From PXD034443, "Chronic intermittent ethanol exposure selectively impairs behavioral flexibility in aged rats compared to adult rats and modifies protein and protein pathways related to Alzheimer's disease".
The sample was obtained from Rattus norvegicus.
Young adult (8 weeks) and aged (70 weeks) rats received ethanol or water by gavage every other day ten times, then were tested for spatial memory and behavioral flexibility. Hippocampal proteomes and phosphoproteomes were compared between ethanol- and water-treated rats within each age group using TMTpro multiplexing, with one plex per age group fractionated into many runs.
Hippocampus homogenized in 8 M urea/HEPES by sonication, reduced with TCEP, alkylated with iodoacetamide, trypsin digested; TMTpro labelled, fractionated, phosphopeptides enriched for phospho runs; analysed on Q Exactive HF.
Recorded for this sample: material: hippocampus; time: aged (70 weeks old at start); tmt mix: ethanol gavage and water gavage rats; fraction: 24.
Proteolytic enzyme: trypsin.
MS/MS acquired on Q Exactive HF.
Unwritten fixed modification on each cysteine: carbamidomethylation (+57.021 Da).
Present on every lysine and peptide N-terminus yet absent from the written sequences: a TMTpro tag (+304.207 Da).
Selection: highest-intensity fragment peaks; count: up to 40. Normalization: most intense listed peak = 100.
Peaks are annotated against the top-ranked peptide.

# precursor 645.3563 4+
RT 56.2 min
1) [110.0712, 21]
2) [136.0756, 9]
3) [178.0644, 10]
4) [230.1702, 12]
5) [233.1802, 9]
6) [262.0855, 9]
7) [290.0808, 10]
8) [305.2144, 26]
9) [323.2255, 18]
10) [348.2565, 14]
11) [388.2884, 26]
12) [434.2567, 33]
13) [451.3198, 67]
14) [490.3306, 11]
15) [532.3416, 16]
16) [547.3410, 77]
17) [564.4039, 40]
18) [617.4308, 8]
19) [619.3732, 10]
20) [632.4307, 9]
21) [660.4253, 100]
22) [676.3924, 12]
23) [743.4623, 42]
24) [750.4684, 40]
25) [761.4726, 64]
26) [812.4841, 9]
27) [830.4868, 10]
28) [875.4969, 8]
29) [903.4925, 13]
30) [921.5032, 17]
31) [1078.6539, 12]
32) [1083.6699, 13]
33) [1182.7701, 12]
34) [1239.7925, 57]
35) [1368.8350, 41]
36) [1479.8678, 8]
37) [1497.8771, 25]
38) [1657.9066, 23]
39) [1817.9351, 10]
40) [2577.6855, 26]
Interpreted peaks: 451.3198 = y1 | 564.4039 = y2 | 750.4684 = y4 | 1182.7701 = y5 | 1239.7925 = y6 | 1368.8350 = y7 | 1497.8771 = y8 | 1657.9066 = y9 | 1817.9351 = y10 | 434.2567 = b1 | 547.3410 = b2 | 660.4253 = b3 | 761.4726 = b4 | 921.5032 = b5 | 1479.8678 = y8-H2O | 743.4623 = b4-H2O | 903.4925 = b5-H2O | 632.4307 = a3 | 262.0855 = int(TC) | 290.0808 = int(CE) | 490.3306 = int(GK) | 619.3732 = int(EGK) | 676.3924 = int(EGKG) | 305.2144 = whole tag
Peptide matches:
  ELLTCCEEGKGELK	about even, 50%
  ELLTCCEEGKGEIK	about even, 50%
I/L variants: identical fragment masses.